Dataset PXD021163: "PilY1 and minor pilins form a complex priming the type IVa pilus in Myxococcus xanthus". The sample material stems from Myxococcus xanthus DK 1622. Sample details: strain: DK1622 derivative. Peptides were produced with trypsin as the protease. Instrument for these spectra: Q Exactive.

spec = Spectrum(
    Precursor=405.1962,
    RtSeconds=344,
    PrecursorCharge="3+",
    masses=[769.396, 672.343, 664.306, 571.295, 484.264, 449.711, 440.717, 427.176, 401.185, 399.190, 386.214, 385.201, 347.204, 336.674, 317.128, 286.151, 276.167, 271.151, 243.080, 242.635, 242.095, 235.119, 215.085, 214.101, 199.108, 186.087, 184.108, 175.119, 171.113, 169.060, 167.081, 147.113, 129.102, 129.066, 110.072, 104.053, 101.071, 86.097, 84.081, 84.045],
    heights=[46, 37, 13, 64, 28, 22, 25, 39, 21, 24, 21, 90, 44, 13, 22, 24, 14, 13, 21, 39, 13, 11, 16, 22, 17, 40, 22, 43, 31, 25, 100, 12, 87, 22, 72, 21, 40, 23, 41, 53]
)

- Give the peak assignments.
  {"84.045": "imm. Q-NH3", "101.071": "a1+", "104.053": "imm. M", "110.072": "imm. H", "171.113": "int(PT-CO)", "175.119": "y1+", "186.087": "int(GQ)", "199.108": "int(PT)", "242.095": "b2-H2O+", "242.635": "y4++", "243.080": "b2-NH3+", "276.167": "y2+", "286.151": "y5++", "317.128": "b3+", "336.674": "y6++", "347.204": "y3+", "385.201": "y7++", "399.190": "precursor-H2O+++", "427.176": "b4-H2O+", "440.717": "y8-NH3++", "484.264": "y4+", "571.295": "y5+", "672.343": "y6+", "769.396": "y7+"}

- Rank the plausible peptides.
  QMGQPTSHATR
Confidence in the match: confident, 99%

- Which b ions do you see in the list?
  b3.